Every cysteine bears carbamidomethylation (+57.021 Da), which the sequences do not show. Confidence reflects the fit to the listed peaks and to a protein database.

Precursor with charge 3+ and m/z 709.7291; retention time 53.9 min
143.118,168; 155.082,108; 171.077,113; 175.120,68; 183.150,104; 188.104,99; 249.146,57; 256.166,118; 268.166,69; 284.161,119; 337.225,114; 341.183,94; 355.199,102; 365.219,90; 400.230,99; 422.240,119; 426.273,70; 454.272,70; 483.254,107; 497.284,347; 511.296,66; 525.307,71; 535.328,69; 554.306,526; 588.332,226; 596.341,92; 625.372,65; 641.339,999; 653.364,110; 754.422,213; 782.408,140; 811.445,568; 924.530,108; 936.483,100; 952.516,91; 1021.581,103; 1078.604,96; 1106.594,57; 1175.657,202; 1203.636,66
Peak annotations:
175.120  y1
400.230  y4
497.284  y5
249.146  y5++
554.306  y6
641.339  y7
754.422  y8
811.445  y9
924.530  y10
1021.581  y11
511.296  y11++
1078.604  y12
1175.657  y13
588.332  y13++
284.161  b3
341.183  b4
454.272  b5
525.307  b6
653.364  b8
952.516  b11
1106.594  b13
1203.636  b14
143.118  a2
256.166  a3
426.273  a5
625.372  a8
155.082  int PG
171.077  int P(+15.99)G
268.166  int GPL
355.199  int P(+15.99)GIA
365.219  int PGPL
422.240  int PGPLG
483.254  int P(+15.99)GIAGA
535.328  int PGPLGI
Candidates:
- GLP(+15.99)GIAGALGEPGPLGISGPPGAR: 0.70
- none of these: 0.30

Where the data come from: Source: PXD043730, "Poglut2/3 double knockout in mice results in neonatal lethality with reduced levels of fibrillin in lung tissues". Taxonomy: Mus musculus. Digestion was done with trypsin. MS2 spectra: HCD, acquired on Q Exactive.